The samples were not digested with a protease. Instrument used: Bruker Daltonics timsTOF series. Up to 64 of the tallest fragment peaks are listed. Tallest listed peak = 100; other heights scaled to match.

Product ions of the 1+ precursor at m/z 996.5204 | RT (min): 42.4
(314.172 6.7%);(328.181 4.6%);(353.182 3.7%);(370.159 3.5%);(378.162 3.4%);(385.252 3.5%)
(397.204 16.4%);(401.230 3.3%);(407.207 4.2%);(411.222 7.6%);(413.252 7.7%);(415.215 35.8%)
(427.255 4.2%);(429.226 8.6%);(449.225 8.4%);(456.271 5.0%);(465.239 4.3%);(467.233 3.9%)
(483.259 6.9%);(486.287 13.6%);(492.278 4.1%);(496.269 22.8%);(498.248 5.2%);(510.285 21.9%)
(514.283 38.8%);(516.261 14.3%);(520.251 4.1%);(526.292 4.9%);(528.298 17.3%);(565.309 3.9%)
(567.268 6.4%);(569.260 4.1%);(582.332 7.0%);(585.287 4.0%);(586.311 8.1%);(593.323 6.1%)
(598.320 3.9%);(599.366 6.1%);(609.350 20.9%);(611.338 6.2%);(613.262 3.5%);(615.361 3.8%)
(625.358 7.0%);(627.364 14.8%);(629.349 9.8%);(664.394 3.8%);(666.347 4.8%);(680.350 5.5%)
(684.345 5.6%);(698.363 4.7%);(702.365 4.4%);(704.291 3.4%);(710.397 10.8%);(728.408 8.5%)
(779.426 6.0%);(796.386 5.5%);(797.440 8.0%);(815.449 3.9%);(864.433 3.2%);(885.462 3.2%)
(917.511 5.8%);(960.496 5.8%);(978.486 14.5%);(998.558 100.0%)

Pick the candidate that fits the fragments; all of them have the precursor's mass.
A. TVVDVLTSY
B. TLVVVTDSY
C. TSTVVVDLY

(A)

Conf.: 0.99
Ion assignments:
b5: 514.283
b4: 415.215
b5-H2O: 496.269
b6-H2O: 609.350
b4-H2O: 397.204
b6: 627.364
p-H2O: 978.486
a5: 486.287
b7-H2O: 710.397
internal-DVLT: 429.226
b7: 728.408
b8-H2O: 797.440
internal-VVD: 314.172
a6: 599.366
y7: 796.386
internal-DVL: 328.181
y4-H2O: 465.239
internal-VDVL: 427.255
b8: 815.449
y3: 370.159
internal-VLTS: 401.230